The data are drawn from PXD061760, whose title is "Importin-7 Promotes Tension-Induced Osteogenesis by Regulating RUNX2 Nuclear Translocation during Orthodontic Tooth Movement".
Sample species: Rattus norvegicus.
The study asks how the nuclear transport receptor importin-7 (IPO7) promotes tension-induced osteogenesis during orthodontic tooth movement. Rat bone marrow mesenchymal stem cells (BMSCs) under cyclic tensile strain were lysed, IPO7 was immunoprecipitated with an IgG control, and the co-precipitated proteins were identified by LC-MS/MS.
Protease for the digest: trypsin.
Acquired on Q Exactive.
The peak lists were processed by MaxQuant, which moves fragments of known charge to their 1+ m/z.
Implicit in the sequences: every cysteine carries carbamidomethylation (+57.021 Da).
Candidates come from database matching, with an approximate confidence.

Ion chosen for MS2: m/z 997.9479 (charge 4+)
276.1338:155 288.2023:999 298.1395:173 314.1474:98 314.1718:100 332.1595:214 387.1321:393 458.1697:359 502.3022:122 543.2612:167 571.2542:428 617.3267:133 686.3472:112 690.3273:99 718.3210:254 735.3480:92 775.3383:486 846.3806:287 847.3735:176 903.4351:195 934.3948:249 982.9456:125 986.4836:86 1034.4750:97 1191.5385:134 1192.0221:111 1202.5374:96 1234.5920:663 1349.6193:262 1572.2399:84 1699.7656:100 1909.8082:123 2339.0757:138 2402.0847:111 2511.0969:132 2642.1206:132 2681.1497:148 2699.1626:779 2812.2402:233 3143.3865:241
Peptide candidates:
  CPEALFQPSFLGMESCGIHETTFN[Ammonia-loss]SIM[Oxidation]KCDVDIR (confidence 35%)
Precursor neutral mass: 3987.762 Da
Fragment annotation: 276.1338 -> FQ internal | 288.2023 -> y2 | 298.1395 -> PEA internal | 314.1474 -> PSF-H2O internal | 314.1718 -> EAL internal | 332.1595 -> PSF internal | 387.1321 -> b3 | 458.1697 -> b4 | 502.3022 -> y4 | 543.2612 -> a5 | 571.2542 -> b5 | 617.3267 -> y5 | 686.3472 -> PEALFQ internal | 690.3273 -> a6 | 718.3210 -> b6 | 846.3806 -> b7 | 982.9456 -> y16^2+ | 1034.4750 -> y8-H2O | 1191.5385 -> y20^2+ | 1234.5920 -> y10-H2O | 1349.6193 -> y11 | 2511.0969 -> y21 | 2642.1206 -> y22 | 2681.1497 -> y23-H2O | 2699.1626 -> y23 | 2812.2402 -> y24 | 3143.3865 -> y27